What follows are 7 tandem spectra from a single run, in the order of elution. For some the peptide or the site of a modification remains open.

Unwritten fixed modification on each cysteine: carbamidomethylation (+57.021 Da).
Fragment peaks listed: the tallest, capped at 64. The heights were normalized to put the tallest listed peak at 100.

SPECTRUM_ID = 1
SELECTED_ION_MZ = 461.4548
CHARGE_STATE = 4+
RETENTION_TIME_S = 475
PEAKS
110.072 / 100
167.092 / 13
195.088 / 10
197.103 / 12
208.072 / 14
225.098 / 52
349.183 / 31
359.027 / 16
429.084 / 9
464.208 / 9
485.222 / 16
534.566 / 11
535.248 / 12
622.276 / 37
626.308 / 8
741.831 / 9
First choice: SHHEDRAGHGHSADSSR, probability 90%
Formula: C71H107N31O28 | Calculated mass: 1841.7902 Da | Protein: Filaggrin (FLG, P20930) | Residues whose order the peaks leave open: S1-H2, H3-H11, S15-R17
Assignments:
y3 +SSR	349.183
y4 +D	464.208
y5 +A	535.248
y6 +S	622.276
b2 +SH	225.098
a2	197.103
int(GH-CO)	167.092
int(GH)	195.088
immonium H	110.072

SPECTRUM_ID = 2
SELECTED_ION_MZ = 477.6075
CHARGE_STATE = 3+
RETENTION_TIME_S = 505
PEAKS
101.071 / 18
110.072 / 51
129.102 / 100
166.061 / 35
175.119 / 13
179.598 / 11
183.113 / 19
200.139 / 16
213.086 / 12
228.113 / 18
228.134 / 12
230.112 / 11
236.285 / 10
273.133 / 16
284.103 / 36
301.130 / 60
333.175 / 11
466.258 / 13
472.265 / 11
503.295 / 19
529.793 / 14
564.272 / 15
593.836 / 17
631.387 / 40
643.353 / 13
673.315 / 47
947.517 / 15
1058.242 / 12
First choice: KQVQTSQKNTLR, probability 90%
Formula: C59H107N21O20 | Calculated mass: 1429.8001 Da | Protein: Desmoplakin (DSP, P15924) | Location: 2451-2462 | Residues whose order the peaks leave open: K1-Q4, T5-Q7, N9-L11
Assignments:
y1 +R	175.119
y4 +NTL	503.295
y5 +K	631.387
y8 +TSQ	947.517
y9-NH3^2+	529.793
y11-NH3^2+	643.353
immonium Q	101.071

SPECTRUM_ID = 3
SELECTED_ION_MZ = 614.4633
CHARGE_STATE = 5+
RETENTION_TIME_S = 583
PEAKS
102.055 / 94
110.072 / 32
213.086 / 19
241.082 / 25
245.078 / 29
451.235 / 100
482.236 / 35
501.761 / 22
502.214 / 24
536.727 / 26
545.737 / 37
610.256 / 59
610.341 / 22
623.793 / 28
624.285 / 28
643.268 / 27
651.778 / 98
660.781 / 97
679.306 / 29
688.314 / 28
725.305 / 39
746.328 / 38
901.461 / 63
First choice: GHRHQEEESETEEDEEDTPGHKSGYR, probability 90%
Formula: C123H182N40O53 | Calculated mass: 3067.2776 Da | Protein: Filaggrin-2 (FLG2, Q5D862) | Location: 105-130 | Residues whose order the peaks leave open: G1-E8, E13-D14, E16-D17, P19-K22, S23-R26
Assignments:
y4	482.236
y8	901.461
y8^2+	451.235
y9^2+ +T	501.761
y11^2+ +ED	623.793
y12^2+ +E	688.314
b8^2+	502.214
b9^2+ +S	545.737
b10^2+ +E	610.256
b11^2+ +T	660.781
b12^2+ +E	725.305
y12-H2O^2+	679.306
b9-H2O^2+	536.727
b11-H2O^2+	651.778
int(ED)	245.078
immonium E	102.055
immonium H	110.072

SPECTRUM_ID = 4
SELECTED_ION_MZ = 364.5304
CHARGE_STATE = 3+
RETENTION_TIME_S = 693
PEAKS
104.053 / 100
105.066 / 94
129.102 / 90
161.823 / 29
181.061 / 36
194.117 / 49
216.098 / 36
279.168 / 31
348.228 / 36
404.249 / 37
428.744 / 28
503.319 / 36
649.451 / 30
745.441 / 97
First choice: MSQLEVKEK, probability 90%
Formula: C46H82N12O16S | Calculated mass: 1090.5692 Da | Protein: Desmoplakin (DSP, P15924) | Location: 316-324 | Residues whose order the peaks leave open: M1-Q3, L4-E5, K7-K9
Assignments:
y3 +KEK	404.249
y4 +V	503.319
y6 +LE	745.441
y1-H2O	129.102
y3-NH3^2+	194.117
y7-NH3^2+	428.744
int(SQ)	216.098
immonium M	104.053

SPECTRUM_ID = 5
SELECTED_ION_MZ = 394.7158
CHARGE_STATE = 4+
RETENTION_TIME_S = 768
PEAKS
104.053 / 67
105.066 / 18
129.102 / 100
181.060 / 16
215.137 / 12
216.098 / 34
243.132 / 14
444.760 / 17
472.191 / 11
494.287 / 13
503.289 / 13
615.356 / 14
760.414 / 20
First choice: MSQLEVKEKELNK, probability 90%
Formula: C67H118N18O23S | Calculated mass: 1574.8338 Da | Protein: Desmoplakin (DSP, P15924) | Location: 316-328 | Residues whose order the peaks leave open: M1-Q3, L4-E5, E8-K9, E10-K13
Assignments:
y4	503.289
y6 +EK	760.414
y7^2+ +K	444.760
y8^2+ +V	494.287
y10^2+ +LE	615.356
y1-H2O	129.102
int(LE-CO)	215.137
int(SQ)	216.098
int(LE)	243.132
immonium M	104.053

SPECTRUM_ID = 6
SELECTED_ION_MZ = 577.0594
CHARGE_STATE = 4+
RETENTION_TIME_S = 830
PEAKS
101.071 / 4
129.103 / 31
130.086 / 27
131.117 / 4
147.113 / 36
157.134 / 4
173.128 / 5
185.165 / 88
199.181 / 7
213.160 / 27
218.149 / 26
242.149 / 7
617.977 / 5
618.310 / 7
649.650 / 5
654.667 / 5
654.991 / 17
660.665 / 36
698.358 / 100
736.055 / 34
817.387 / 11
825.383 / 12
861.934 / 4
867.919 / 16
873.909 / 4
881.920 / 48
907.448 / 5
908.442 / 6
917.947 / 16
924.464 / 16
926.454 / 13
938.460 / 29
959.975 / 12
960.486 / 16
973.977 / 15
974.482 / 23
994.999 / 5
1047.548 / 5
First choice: no reliable match

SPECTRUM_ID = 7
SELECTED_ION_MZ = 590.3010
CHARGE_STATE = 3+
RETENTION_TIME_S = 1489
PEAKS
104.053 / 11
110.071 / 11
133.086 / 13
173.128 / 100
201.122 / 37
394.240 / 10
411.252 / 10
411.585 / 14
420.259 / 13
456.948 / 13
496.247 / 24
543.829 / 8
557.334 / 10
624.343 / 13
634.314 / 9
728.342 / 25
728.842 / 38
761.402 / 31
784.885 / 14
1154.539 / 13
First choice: SIIGMIDMFHKYTGR, probability 99%
Formula: C79H125N21O21S2 | Calculated mass: 1767.8800 Da | Protein: Protein S100-A7A (S100A7A, Q86SG5) | Location: 9-23 | Residues whose order the peaks leave open: S1-I2, G4-M5, D7-F9, Y12-R15
Assignments:
y4	496.247
y5 +K	624.343
y6 +H	761.402
y9 +DMF	1154.539
y10^2+ +I	634.314
y12^2+ +GM	728.342
y13^2+ +I	784.885
b2 +SI	201.122
a2	173.128
immonium M	104.053
immonium H	110.071
y12^2+ M+1	728.842

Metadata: Sample origin: Homo sapiens. Sample conditions: strain: HeyA8; material: cells; genotype: ECM1 shRNA + HA-ECM1a wild type overexpression; extract: anti-HA co-IP, total cell lysate. Peptides were produced with trypsin as the protease. Data were collected with HCD fragmentation on Q Exactive.